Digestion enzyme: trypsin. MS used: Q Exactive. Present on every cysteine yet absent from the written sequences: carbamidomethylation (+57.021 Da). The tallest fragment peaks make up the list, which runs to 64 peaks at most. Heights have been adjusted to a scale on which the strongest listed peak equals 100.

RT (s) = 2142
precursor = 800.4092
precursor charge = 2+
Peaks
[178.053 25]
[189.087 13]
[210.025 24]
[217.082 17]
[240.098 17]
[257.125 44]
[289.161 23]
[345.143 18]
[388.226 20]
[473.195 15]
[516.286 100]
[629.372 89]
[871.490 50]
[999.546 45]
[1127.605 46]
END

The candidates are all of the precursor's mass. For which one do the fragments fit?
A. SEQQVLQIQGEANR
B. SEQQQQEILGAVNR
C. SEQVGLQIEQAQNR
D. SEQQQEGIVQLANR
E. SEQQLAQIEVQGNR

Pick B, SEQQQQEILGAVNR.

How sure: 99%
What each peak is: 189.087 -> a(2), 217.082 -> b(2), 257.125 -> internal QQ, 289.161 -> y(2), 345.143 -> b(3), 388.226 -> y(3), 473.195 -> b(4), 516.286 -> y(5), 629.372 -> y(6), 871.490 -> y(8), 999.546 -> y(9), 1127.605 -> y(10)